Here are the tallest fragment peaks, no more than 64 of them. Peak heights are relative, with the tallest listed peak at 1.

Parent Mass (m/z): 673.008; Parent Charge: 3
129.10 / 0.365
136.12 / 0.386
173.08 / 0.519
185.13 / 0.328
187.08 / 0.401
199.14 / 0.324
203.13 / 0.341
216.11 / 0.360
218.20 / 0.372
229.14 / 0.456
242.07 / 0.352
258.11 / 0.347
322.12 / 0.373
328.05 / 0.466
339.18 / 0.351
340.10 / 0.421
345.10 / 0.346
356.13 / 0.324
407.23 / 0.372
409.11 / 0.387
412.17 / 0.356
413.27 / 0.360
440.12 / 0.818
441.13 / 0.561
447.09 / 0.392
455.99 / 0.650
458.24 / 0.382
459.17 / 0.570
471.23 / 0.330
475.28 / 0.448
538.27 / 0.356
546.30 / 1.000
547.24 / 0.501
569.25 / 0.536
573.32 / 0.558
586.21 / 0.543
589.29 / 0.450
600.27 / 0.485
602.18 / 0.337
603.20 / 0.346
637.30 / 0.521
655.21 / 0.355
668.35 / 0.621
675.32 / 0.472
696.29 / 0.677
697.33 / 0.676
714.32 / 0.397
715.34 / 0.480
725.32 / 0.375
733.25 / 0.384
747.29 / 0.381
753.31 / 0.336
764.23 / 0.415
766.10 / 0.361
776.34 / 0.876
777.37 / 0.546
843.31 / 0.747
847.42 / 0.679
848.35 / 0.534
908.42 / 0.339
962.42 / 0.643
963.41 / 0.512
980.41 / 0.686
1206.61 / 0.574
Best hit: QDTIQQVEIN(deam)ATEAGSLAK
Chance of being right: 95%
PTMs: deamidation on N10
Calculated mass: 2016.0011 Da
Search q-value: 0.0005
Order not shown by the fragments: Q1-T3, V7-E8, G15-L17, A18-K19
Fragment matches: 218.20 [y2+] | 475.28 [y5+] | 546.30 [y6+] | 675.32 [y7+] | 776.34 [y8+] | 847.42 [y9+] | 962.42 [y10+] | 538.27 [y11++] | 345.10 [b3+] | 458.24 [b4+] | 586.21 [b5+] | 714.32 [b6+] | 129.10 [y1-H2O+] | 216.11 [a2+] | 777.37 [y8+ isotope]

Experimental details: The specimen is from Trichodesmium erythraeum IMS101. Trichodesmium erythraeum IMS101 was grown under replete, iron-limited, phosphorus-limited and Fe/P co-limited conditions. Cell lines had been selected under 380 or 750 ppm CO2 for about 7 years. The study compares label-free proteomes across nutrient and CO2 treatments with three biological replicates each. Sample details: strain: IMS101. Cleaved with trypsin. Measurements were performed with Orbitrap Fusion as the instrument. Fragments were measured at unit resolution, so match them within 0.5 m/z.